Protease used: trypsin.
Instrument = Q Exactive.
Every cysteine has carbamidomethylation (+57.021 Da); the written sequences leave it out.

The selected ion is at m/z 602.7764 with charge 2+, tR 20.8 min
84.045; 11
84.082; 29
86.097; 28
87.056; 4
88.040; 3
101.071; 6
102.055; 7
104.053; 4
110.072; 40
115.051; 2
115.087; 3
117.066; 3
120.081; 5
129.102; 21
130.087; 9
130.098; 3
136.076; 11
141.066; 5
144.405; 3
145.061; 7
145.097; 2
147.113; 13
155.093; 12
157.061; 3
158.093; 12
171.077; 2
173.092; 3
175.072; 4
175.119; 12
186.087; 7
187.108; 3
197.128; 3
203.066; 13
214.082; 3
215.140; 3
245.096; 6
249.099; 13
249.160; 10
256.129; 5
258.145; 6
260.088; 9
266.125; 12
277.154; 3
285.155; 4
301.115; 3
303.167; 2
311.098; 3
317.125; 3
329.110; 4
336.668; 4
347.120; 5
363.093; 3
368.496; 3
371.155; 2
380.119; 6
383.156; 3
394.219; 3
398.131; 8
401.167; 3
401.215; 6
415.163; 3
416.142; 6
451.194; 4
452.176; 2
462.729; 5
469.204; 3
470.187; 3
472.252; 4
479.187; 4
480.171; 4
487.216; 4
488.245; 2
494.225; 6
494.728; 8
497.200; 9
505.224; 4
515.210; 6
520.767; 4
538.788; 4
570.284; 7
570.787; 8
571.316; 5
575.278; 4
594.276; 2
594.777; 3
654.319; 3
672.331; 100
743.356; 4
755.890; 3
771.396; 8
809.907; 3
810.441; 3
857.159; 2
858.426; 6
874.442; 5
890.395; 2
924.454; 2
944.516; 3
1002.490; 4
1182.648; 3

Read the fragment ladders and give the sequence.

The precursor has m/z 602.7764 and charge 2+, which gives a neutral mass of 1203.538 Da.

y fragments, read from the C-terminus, starting with one water and one proton (19.018):
y1 175.119: +156.101 = R
y3 401.215: +226.096 = a gap consistent with E + P
y4 488.245: +87.030 = S
y5 575.278: +87.033 = S
y6 672.331: +97.053 = P
y7 771.396: +99.065 = V
y8 858.426: +87.030 = S
y10 1002.490: +144.064 = a gap consistent with G + S
From the last y ion up to MH+: 202.06 = a gap consistent with D + S

b ladder, read from the N-terminal end, beginning with a proton (1.007):
b2 203.066: +202.059 = a gap consistent with A + M, or D + S
b3 260.088: +57.022 = G
b4 347.120: +87.032 = S

Reading, N- to C-terminus: {202.059}GSSVPSS{226.096}R (unresolved stretches are given as masses).

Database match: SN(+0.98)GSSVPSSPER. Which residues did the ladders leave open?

202.059 Da is SN(+0.98), whose residues add up to 202.059.
226.096 Da is PE, whose residues add up to 226.095.
The whole peptide comes to 1203.537 Da, against 1203.538 measured.

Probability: 99%
Assigned peaks: 175.119 (y1), 401.215 (y3), 488.245 (y4), 575.278 (y5), 672.331 (y6), 336.668 (y6++), 771.396 (y7), 858.426 (y8), 1002.490 (y10), 203.066 (b2), 260.088 (b3), 347.120 (b4), 158.093 (y1-NH3), 654.319 (y6-H2O), 329.110 (b4-H2O), 416.142 (b5-H2O), 515.210 (b6-H2O), 175.072 (a2), 401.167 (SSPE internal), 84.045 (immonium E-H2O), 102.055 (immonium E)